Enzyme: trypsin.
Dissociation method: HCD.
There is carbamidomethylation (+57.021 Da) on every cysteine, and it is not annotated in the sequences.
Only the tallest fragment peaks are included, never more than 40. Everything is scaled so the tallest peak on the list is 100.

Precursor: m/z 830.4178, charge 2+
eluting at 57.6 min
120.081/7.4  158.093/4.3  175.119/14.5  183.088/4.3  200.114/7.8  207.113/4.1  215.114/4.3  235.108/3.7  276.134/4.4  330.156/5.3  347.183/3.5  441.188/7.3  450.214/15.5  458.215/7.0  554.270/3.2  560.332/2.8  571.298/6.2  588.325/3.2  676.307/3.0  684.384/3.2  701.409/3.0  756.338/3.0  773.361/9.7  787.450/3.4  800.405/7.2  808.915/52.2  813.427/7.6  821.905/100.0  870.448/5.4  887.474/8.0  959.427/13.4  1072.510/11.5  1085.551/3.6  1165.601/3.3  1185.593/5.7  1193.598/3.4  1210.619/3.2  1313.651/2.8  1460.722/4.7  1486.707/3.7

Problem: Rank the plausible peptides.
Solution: [Carbamyl]-RFQLLEGPPESMGR (firm)

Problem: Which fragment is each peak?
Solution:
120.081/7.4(immonium F)  158.093/4.3(y1-NH3)  175.119/14.5(y1)  183.088/4.3(unknown)  200.114/7.8(b1)  207.113/4.1(unknown)  215.114/4.3(y2-NH3)  235.108/3.7(unknown)  276.134/4.4(int FQ)  330.156/5.3(b2-NH3)  347.183/3.5(b2)  441.188/7.3(unknown)  450.214/15.5(y4)  458.215/7.0(b3-NH3)  554.270/3.2(unknown)  560.332/2.8(a4)  571.298/6.2(b4-NH3)  588.325/3.2(b4)  676.307/3.0(y6)  684.384/3.2(b5-NH3)  701.409/3.0(b5)  756.338/3.0(y7-NH3)  773.361/9.7(y7)  787.450/3.4(unknown)  800.405/7.2(unknown)  808.915/52.2(unknown)  813.427/7.6(b6-NH3)  821.905/100.0(precursor-NH3++)  870.448/5.4(b7-NH3)  887.474/8.0(b7)  959.427/13.4(y9)  1072.510/11.5(y10)  1085.551/3.6(unknown)  1165.601/3.3(unknown)  1185.593/5.7(y11)  1193.598/3.4(b10-NH3)  1210.619/3.2(b10)  1313.651/2.8(y12)  1460.722/4.7(y13)  1486.707/3.7(unknown)

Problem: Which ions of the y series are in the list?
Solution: y1, y4, y6, y7, y9, y10, y11, y12 and y13.